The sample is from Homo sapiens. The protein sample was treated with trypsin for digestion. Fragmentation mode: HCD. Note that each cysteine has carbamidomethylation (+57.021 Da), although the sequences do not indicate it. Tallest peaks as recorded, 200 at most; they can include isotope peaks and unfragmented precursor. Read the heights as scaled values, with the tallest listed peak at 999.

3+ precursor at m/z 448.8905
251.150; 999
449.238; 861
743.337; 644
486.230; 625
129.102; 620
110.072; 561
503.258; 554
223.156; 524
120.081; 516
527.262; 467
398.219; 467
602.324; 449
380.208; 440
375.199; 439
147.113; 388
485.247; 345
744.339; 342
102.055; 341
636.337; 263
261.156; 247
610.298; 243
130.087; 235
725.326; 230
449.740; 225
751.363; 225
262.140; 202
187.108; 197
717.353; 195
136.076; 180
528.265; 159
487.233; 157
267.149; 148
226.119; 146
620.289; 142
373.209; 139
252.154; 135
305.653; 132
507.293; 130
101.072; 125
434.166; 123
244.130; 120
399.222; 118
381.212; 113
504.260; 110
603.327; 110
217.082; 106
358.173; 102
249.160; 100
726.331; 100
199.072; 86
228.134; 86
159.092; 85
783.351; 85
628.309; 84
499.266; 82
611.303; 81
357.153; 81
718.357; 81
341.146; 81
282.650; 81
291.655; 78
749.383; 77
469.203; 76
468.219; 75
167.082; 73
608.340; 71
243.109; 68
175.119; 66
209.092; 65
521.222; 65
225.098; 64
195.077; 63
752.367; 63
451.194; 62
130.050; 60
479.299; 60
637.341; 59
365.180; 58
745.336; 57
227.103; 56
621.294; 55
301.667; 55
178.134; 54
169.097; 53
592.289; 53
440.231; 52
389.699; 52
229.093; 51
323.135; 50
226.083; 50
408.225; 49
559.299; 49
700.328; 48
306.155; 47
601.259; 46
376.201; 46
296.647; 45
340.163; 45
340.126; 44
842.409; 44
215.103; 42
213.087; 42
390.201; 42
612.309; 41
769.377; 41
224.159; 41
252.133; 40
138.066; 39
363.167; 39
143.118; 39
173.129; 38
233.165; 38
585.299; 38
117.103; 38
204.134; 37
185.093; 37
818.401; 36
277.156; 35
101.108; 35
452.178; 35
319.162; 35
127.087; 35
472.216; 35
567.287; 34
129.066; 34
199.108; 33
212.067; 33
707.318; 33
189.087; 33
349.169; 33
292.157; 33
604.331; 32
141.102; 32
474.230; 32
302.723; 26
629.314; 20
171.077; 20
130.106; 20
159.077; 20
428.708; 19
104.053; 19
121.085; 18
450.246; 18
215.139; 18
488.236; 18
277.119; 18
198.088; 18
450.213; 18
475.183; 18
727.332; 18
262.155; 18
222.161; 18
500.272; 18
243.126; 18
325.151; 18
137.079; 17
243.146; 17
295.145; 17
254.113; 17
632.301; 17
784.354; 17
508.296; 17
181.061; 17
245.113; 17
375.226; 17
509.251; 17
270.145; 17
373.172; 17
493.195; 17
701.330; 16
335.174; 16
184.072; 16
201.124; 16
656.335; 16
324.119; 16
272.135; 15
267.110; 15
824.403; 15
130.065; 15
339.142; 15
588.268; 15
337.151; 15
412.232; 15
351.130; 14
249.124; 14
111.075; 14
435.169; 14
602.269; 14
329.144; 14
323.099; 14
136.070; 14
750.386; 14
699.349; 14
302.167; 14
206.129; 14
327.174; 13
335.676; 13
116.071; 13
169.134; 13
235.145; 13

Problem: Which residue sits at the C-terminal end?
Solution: K (lysine).

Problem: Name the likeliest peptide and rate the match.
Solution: HLFETDVQNNK (almost certain)

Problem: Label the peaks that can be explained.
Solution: 101.072 = immonium Q, 101.108 = immonium K, 102.055 = immonium E, 110.072 = immonium H, 111.075 = immonium H iso1, 120.081 = immonium F, 121.085 = immonium F iso1, 129.102 = y1-H2O, 130.087 = y1-NH3, 147.113 = y1, 187.108 = int. DV-CO, 189.087 = int. TD-CO, 199.072 = int. TD-H2O, 215.103 = int. DV, 217.082 = int. TD, 223.156 = a2, 224.159 = a2 iso1, 228.134 = int. VQ, 229.093 = int. NN, 243.109 = int. QN, 243.146 = y2-H2O, 244.130 = y2-NH3, 249.124 = int. FE-CO, 251.150 = b2, 252.133 = y4++, 252.154 = b2 iso1, 261.156 = y2, 277.119 = int. FE, 301.667 = y5++, 302.167 = y5++ iso1, 305.653 = b5-H2O++, 306.155 = b5-H2O++ iso1, 357.153 = int. QNN, 358.173 = y3-NH3, 363.167 = b6-H2O++, 375.199 = y3, 376.201 = y3 iso1, 380.208 = b3-H2O, 381.212 = b3-H2O iso1, 390.201 = int. LFE, 398.219 = b3, 399.222 = b3 iso1, 474.230 = y8++, 485.247 = y4-H2O, 486.230 = y4-NH3, 487.233 = y4-NH3 iso1, 488.236 = y4-NH3 iso2, 493.195 = int. FETD, 499.266 = a4, 500.272 = a4 iso1, 503.258 = y4, 504.260 = y4 iso1, 509.251 = b4-H2O, 527.262 = b4, 528.265 = b4 iso1, 585.299 = y5-NH3, 602.324 = y5, 603.327 = y5 iso1, 604.331 = y5 iso2, 610.298 = b5-H2O, 611.303 = b5-H2O iso1, 612.309 = b5-H2O iso2, 628.309 = b5, 629.314 = b5 iso1, 699.349 = y6-H2O, 700.328 = y6-NH3, 701.330 = y6-NH3 iso1, 717.353 = y6, 718.357 = y6 iso1, 725.326 = b6-H2O, 726.331 = b6-H2O iso1, 727.332 = b6-H2O iso2, 743.337 = b6, 744.339 = b6 iso1, 818.401 = y7, 842.409 = b7

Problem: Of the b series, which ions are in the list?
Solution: b2, b3, b4, b5, b6 and b7.